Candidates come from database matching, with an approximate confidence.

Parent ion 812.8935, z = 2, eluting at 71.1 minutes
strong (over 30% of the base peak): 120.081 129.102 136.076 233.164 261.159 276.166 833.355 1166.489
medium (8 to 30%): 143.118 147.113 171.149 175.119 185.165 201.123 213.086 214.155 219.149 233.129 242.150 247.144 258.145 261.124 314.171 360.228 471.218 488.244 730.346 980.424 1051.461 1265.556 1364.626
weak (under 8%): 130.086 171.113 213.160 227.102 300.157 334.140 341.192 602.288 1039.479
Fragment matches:
120.081 immonium F
175.119 y1+
213.086 int. PD
219.149 int. FV-CO
233.164 a2+
247.144 int. FV
261.159 b2+
276.166 y2+
314.171 int. VVD
334.140 int. DAF
360.228 b3+
471.218 y4-NH3+
488.244 y4+
602.288 y5+
730.346 y7+
833.355 y8+
980.424 y9+
1051.461 y10+
1166.489 y11+
1265.556 y12+
1364.626 y13+
Sequences that fit:
  LFVVDAFCGANPDTR (confidence 99%)
Chemical formula: C72H109N19O22S
Mass error: +0.6 ppm
Explained intensity: 72%
Cleavages seen: 11 of 14
Protein: Phosphoenolpyruvate carboxykinase (ATP) (pckA, Q8X733)
Organism: Escherichia coli

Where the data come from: The biological source of the sample is Escherichia coli. The digest was prepared with trypsin. Acquisition details: instrument Q Exactive, fragmentation HCD.